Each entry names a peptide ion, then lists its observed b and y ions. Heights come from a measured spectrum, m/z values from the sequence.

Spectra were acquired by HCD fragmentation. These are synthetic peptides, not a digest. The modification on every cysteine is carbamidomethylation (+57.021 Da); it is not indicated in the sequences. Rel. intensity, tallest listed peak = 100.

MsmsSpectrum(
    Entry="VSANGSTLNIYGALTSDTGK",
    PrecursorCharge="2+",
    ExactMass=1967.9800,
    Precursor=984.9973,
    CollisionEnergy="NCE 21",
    mz=np.array([147.1128, 187.1077, 204.1343, 305.1819, 372.1878, 420.2089, 429.2092, 507.2409, 516.2413, 608.2886, 617.2889, 721.3727, 730.3730, 792.4098, 799.4070, 844.4159, 849.4312, 856.4285, 891.9471, 935.4631, 957.5000, 1012.4946, 1120.5634, 1125.5786, 1177.5848, 1239.6216, 1248.6219, 1352.7056, 1361.7059, 1453.7533, 1462.7537, 1540.7853, 1597.8068, 1664.8126, 1711.8497, 1765.8602]),
    i=np.array([3, 3, 6, 10, 10, 9, 4, 23, 5, 33, 5, 25, 13, 11, 4, 10, 55, 19, 29, 11, 36, 100, 15, 24, 4, 54, 9, 21, 8, 22, 4, 9, 13, 4, 2, 2]),
    label=["y1", "b2", "y2", "y3", "b4", "y4", "b5", "y5", "b6", "y6", "b7", "y7", "b8", "y8", "y16++", "b9", "y9", "y17++", "y18++", "y19++", "b10", "y10", "b11", "y11", "b12", "y12", "b13", "y13", "b14", "y14", "b15", "y15", "y16", "b17", "y17", "b18"]
)

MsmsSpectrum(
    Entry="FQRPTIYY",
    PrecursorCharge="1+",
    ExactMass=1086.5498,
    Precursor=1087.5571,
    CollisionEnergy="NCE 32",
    mz=np.array([276.1343, 345.1445, 432.2354, 630.3358, 656.3290, 743.4199, 812.4301, 906.4832]),
    i=np.array([29, 3, 100, 7, 35, 11, 13, 23]),
    label=["b2", "y2", "b3", "b5", "y5", "b6", "y6", "b7"]
)

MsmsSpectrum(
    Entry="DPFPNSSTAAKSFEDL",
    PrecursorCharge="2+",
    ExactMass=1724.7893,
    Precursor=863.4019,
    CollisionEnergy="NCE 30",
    mz=np.array([132.1019, 213.0870, 247.1288, 360.1554, 376.1714, 457.2082, 571.2511, 602.2856, 610.2719, 658.2831, 675.8199, 683.8279, 738.3668, 740.3412, 745.3151, 757.3621, 797.8546, 805.8885, 809.4039, 846.3629, 880.4411, 917.4000, 981.4888, 988.4371, 1068.5208, 1155.5529, 1269.5957, 1350.6324, 1366.6486, 1513.7169]),
    i=np.array([11, 100, 17, 58, 8, 9, 5, 3, 6, 5, 5, 72, 28, 5, 2, 42, 6, 3, 25, 3, 18, 5, 17, 10, 15, 21, 17, 4, 80, 6]),
    label=["y1", "b2", "y2", "b3", "y3", "b4", "b5", "b12++", "y5", "b6", "b13++", "y13++", "y6", "b14++", "b7", "y14++", "b15++", "y15++", "y7", "b8", "y8", "b9", "y9", "b10", "y10", "y11", "y12", "b13", "y13", "y14"]
)

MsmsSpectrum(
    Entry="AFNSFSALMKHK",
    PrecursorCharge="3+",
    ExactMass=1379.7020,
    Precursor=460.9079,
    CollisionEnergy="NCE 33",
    mz=np.array([147.1128, 219.1128, 272.1572, 284.1717, 328.6992, 364.2178, 407.7338, 412.2667, 420.1878, 481.2680, 524.7841, 543.3072, 581.8055, 655.3397, 656.3912, 727.4283, 814.4604, 961.5288, 1048.5608]),
    i=np.array([41, 62, 25, 100, 6, 7, 27, 36, 2, 28, 43, 48, 44, 9, 38, 38, 86, 26, 10]),
    label=["y1", "b2", "y4++", "y2", "y5++", "y6++", "y7++", "y3", "b4", "y8++", "y9++", "y4", "y10++", "y11++", "y5", "y6", "y7", "y8", "y9"]
)

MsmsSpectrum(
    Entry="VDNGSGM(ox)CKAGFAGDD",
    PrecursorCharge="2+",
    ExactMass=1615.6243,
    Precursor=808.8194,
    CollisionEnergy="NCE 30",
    mz=np.array([134.0448, 215.1026, 249.0717, 306.0932, 377.1303, 386.1670, 524.1987, 652.2573, 701.7717, 780.3522, 940.3829, 1036.4187, 1087.4183, 1144.4398, 1231.4718, 1240.5085, 1288.4933, 1311.5457, 1402.5361]),
    i=np.array([43, 61, 91, 58, 100, 17, 35, 18, 39, 32, 48, 16, 22, 83, 47, 30, 30, 23, 20]),
    label=["y1", "b2", "y2", "y3", "y4", "b4", "y5", "y7", "y14++", "y8", "y9", "b10", "y10", "y11", "y12", "b12", "y13", "b13", "y14"]
)

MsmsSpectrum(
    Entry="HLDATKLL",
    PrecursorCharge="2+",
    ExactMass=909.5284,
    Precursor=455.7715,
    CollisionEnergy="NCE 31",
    mz=np.array([132.1019, 245.1860, 251.1503, 333.6821, 366.1772, 373.2809, 390.2242, 437.2143, 474.3286, 538.2620, 545.3657, 660.3926, 666.3569, 773.4767, 779.4410]),
    i=np.array([17, 37, 100, 7, 31, 11, 70, 38, 2, 71, 3, 14, 62, 8, 6]),
    label=["y1", "y2", "b2", "b6++", "b3", "y3", "b7++", "b4", "y4", "b5", "y5", "y6", "b6", "y7", "b7"]
)

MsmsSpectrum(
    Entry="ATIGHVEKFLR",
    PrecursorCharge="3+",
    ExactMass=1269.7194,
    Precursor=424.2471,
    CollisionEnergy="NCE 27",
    mz=np.array([173.0921, 175.1190, 288.2030, 396.2423, 435.2714, 464.7718, 493.2825, 549.8246, 563.3664, 600.3484, 692.4090, 791.4774, 985.5578]),
    i=np.array([14, 5, 2, 2, 7, 25, 82, 100, 6, 40, 13, 12, 3]),
    label=["b2", "y1", "y2", "y6++", "y3", "y7++", "y8++", "y9++", "y4", "y10++", "y5", "y6", "y8"]
)

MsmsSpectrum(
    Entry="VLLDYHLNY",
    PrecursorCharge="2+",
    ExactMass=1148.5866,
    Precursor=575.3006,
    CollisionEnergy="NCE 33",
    mz=np.array([182.0812, 213.1598, 296.1241, 326.2438, 409.2082, 441.2708, 469.2243, 546.2671, 709.3304, 741.3930, 824.3574, 854.4771, 937.4414, 1050.5255]),
    i=np.array([14, 96, 6, 2, 3, 2, 4, 37, 39, 6, 47, 4, 100, 27]),
    label=["y1", "b2", "y2", "b3", "y3", "b4", "y7++", "y4", "y5", "b6", "y6", "b7", "y7", "y8"]
)

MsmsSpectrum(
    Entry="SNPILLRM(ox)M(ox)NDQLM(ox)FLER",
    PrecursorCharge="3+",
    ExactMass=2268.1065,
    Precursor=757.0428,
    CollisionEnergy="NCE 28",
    mz=np.array([175.1190, 202.0822, 299.1350, 304.1616, 356.1783, 412.2191, 417.2456, 525.3031, 564.3140, 711.3494, 779.8895, 816.3705, 824.4335, 872.9126, 929.4547, 952.4921, 985.9966, 1034.5231, 1067.5190, 1181.5619]),
    i=np.array([9, 44, 12, 5, 2, 9, 6, 3, 12, 22, 2, 21, 18, 43, 100, 18, 26, 74, 5, 2]),
    label=["y1", "b2", "b3", "y2", "y5++", "b4", "y3", "b5", "y4", "y5", "b13++", "y12++", "y6", "y13++", "y14++", "y7", "y15++", "y16++", "y8", "y9"]
)

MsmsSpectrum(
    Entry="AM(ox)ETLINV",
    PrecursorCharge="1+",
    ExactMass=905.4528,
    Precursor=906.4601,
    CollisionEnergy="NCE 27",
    mz=np.array([219.0798, 348.1224, 449.1701, 562.2542, 675.3382, 789.3811]),
    i=np.array([31, 24, 40, 100, 72, 21]),
    label=["b2", "b3", "b4", "b5", "b6", "b7"]
)

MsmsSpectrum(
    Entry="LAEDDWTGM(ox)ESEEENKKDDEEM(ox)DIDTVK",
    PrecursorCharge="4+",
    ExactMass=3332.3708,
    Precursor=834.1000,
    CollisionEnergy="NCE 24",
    mz=np.array([147.1128, 185.1284, 314.1711, 347.2289, 429.1980, 462.2558, 544.2249, 575.3399, 730.3043, 766.9971, 816.0089, 831.3519, 835.0160, 848.3907, 868.6985, 912.9120, 930.7250, 966.4448, 969.0673, 996.3903, 1007.4096, 1041.9546, 1050.4238, 1062.4391, 1074.1029, 1085.4706, 1095.4874, 1149.9919, 1210.5144, 1223.5096, 1252.0204, 1302.5442]),
    i=np.array([6, 58, 13, 8, 8, 3, 8, 6, 3, 6, 7, 6, 21, 3, 55, 3, 28, 3, 28, 3, 49, 3, 100, 3, 45, 6, 3, 4, 3, 3, 6, 4]),
    label=["y1", "b2", "b3", "y3", "b4", "y4", "b5", "y5", "b6", "y19+++", "y20+++", "b7", "y21+++", "y14++", "y22+++", "y15++", "y23+++", "y8", "y24+++", "b25+++", "y25+++", "y17++", "y26+++", "b18++", "y27+++", "y18++", "y9", "y19++", "y10", "y20++", "y21++", "y22++"]
)

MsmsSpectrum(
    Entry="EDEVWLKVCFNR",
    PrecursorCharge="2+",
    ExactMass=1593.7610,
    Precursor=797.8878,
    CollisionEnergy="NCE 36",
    mz=np.array([175.1190, 245.0768, 289.1619, 374.1194, 412.2158, 436.2303, 468.7578, 473.1878, 561.7975, 596.2609, 611.3317, 659.2672, 675.8530, 695.3293, 772.3512, 823.4243, 936.5084, 999.5146, 1122.5876, 1221.6561]),
    i=np.array([14, 40, 5, 65, 9, 8, 4, 15, 11, 41, 3, 8, 2, 66, 3, 100, 89, 2, 75, 11]),
    label=["y1", "b2", "y2", "b3", "y6++", "y3", "y7++", "b4", "y8++", "y4", "y9++", "b5", "y10++", "y5", "b6", "y6", "y7", "b8", "y8", "y9"]
)

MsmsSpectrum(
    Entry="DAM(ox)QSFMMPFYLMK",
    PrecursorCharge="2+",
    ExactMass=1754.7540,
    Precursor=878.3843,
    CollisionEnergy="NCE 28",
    mz=np.array([147.1128, 187.0713, 278.1533, 334.1067, 391.2374, 462.1653, 549.1973, 554.3007, 696.2657, 785.3522, 798.4219, 827.3062, 929.4623, 1060.5028, 1207.5713, 1294.6033, 1422.6619]),
    i=np.array([21, 5, 19, 33, 20, 18, 25, 21, 6, 14, 100, 16, 56, 54, 49, 47, 17]),
    label=["y1", "b2", "y2", "b3", "y3", "b4", "b5", "y4", "b6", "y12++", "y6", "b7", "y7", "y8", "y9", "y10", "y11"]
)

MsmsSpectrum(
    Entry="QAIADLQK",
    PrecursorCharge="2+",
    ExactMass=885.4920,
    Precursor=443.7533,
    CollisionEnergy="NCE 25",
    mz=np.array([147.1128, 200.1030, 275.1714, 287.6634, 313.1870, 344.2054, 388.2554, 499.2511, 503.2824, 574.3195, 687.4036, 740.3937, 758.4407]),
    i=np.array([18, 13, 8, 2, 6, 22, 25, 2, 42, 100, 41, 1, 8]),
    label=["y1", "b2", "y2", "y5++", "b3", "y6++", "y3", "b5", "y4", "y5", "y6", "b7", "y7"]
)